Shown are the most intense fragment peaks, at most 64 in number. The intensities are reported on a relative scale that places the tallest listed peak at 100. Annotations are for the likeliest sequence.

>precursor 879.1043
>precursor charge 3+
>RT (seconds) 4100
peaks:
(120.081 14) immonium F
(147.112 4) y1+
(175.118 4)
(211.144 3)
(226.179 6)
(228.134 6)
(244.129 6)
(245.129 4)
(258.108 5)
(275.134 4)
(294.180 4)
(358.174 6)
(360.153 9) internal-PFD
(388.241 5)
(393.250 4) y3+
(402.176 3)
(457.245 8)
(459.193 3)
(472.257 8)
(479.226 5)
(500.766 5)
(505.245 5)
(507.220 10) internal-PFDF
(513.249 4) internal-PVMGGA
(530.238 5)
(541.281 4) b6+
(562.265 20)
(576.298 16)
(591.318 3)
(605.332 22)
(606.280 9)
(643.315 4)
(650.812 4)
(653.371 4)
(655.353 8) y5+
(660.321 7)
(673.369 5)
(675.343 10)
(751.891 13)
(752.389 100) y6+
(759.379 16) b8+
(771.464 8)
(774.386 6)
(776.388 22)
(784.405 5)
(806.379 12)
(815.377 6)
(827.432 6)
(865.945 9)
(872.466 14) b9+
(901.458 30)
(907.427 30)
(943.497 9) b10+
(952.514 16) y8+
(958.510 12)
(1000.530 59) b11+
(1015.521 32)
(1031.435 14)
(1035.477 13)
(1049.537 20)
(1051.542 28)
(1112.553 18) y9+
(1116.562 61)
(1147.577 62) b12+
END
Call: VPVMGGAFIAGFFASAC[+57.0215]SLPFDFVK
Estimated confidence: 0.98
Mods: carbamidomethylation on C17 | Monoisotopic mass: 2634.3015 Da | Cleavages seen: 12 of 24 | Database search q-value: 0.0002 | From protein: Uncharacterized protein (PPAR00522_LOCUS8147, A0A6U0UXS4) | Location: 206-230 | Measured neutral mass: 2634.291 Da | Order taken from the database: V1-G6, A7-F8, F13-A16, S18-L19, F21-D22, F23-V24

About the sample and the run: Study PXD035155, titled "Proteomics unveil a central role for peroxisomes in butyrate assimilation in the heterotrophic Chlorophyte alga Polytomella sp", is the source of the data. Biological source: Polytomella sp. SAG 198.80. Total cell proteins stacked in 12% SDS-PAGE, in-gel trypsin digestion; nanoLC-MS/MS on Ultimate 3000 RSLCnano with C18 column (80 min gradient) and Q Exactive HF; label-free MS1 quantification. Sample details: strain: SAG 198.80; material: cells; medium: HBP medium with butyrate (1 gC/L); time: exponential growth phase. Proteolysis was carried out with trypsin. MS instrument: Q Exactive HF.